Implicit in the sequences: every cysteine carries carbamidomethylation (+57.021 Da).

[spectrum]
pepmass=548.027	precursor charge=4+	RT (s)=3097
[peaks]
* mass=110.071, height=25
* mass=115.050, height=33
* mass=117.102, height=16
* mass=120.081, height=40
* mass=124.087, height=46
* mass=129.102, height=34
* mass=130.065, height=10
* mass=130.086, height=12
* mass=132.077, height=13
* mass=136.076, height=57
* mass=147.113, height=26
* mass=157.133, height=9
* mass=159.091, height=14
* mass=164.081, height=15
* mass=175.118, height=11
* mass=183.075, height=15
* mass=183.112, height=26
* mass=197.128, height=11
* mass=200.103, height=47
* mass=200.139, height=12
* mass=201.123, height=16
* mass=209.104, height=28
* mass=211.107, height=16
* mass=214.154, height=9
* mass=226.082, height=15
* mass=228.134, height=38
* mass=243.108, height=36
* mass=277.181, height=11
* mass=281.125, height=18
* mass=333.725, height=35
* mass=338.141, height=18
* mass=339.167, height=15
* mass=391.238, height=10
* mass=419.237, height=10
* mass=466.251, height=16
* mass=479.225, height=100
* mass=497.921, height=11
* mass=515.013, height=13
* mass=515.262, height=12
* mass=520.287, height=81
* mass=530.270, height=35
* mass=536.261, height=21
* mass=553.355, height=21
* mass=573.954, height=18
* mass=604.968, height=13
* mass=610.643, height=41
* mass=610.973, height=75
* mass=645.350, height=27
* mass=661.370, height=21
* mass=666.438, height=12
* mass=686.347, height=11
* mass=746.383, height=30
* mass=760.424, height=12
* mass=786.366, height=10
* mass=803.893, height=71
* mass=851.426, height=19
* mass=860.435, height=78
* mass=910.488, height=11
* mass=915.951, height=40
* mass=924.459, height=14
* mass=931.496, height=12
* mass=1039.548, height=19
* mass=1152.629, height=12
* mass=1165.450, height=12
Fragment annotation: 147.113 is y1 +K; 553.355 is y4 +HRL; 277.181 is y4++; 666.438 is y5 +I; 333.725 is y5++; 391.238 is y6++ +D; 1039.548 is y8 +EE; 1152.629 is y9 +L; 645.350 is y10++ +H; 746.383 is y12++ +SD; 497.921 is y12+++; 803.893 is y13++ +D; 536.261 is y13+++; 860.435 is y14++ +L; 573.954 is y14+++; 924.459 is y15++ +Q; 115.050 is b1 +[Carbamyl]-A; 243.108 is b2 +Q; 129.102 is y1-H2O; 130.086 is y1-NH3; 200.139 is y3-NH3++; 851.426 is y14-H2O++; 915.951 is y15-NH3++; 226.082 is b2-NH3; 228.134 is internal QV; 110.071 is imm. H
First choice: [Carbamyl]-AQVQLDSDHLEEDIHRLK, possible
Precursor neutral mass: 2188.079 Da

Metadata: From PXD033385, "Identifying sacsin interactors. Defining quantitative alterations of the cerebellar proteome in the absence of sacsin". The study covers Homo sapiens and Mus musculus. Conditions of this sample: strain: C57BL/6; material: cerebellum; genotype: wild type; extract: whole tissue lysate (8 M urea); method: Orbitrap Exploris 480. Peptides were produced with trypsin as the protease. Fragmentation type: HCD.